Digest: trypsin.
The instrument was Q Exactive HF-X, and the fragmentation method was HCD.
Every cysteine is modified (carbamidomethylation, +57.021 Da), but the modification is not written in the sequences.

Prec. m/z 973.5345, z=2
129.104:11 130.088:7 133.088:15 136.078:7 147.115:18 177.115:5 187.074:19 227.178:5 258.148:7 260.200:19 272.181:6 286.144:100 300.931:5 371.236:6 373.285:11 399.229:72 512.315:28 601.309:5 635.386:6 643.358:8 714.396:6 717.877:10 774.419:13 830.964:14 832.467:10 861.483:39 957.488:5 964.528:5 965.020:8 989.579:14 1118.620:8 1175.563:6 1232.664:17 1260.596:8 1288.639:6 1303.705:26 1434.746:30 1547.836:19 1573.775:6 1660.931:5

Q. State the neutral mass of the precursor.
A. The value is 1945.054 Da, the product of (m/z − 1.00728) and 2.

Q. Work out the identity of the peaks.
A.
- y1, 147.115
- y2, 260.200
- y3, 373.285
- y5, 635.386
- y7, 861.483
- y8, 989.579
- y9, 1118.620
- y10, 1232.664
- y11, 1303.705
- y12, 1434.746
- y12^2, 717.877
- y13, 1547.836
- y13^2, 774.419
- y14, 1660.931
- y14^2, 830.964
- b2, 187.074
- b3, 286.144
- b4, 399.229
- b5, 512.315
- b6, 643.358
- b7, 714.396
- b9, 957.488
- b14, 1573.775
- y1-H2O, 129.104
- y1-NH3, 130.088
- a3, 258.148
- a4, 371.236
- parent-H2O^2, 964.528
- parent-NH3^2, 965.020
- II internal, 227.178

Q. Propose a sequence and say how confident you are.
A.
- DAVIIMANEKPEFDILK [confident]